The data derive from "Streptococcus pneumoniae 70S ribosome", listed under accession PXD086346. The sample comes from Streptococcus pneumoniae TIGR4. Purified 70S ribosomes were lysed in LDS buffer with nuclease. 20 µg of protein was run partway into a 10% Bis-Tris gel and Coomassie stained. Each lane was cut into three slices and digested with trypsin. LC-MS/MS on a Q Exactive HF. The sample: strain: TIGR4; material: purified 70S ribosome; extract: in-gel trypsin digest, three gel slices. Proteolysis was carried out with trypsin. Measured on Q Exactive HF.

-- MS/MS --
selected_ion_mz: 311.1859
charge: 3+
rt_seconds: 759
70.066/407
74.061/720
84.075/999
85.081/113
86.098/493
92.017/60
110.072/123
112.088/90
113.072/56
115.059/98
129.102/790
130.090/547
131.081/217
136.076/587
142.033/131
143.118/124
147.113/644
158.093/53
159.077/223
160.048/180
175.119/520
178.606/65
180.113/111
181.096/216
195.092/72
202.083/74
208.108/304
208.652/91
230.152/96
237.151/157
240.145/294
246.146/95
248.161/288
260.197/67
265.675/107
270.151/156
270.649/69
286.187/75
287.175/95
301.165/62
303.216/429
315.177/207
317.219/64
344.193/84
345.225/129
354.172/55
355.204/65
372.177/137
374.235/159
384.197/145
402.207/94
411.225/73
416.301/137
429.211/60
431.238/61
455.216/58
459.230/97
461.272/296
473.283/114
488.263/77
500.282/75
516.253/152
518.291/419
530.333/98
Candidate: RTGSGGLKR
Conf.: 0.99
PTMs: none | Elemental formula: C37H70N16O12 | Explained intensity: 30% | Backbone bonds with an ion: 6 of 8 | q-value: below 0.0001 | Species: Streptococcus pneumoniae
Identified fragments:
* 74.06 = imm(T)
* 86.10 = imm(L/I)
* 112.09 = imm(R-17)
* 158.09 = b3^2
* 175.12 = y1
* 202.08 = int(GSG)
* 208.65 = y3^2
* 240.15 = b2-18
* 265.68 = y5^2
* 286.19 = y2-17
* 303.22 = y2
* 315.18 = b3
* 384.20 = b4-18
* 402.21 = b4
* 416.30 = y3
* 431.24 = a5
* 459.23 = b5
* 516.25 = b6
* 530.33 = y5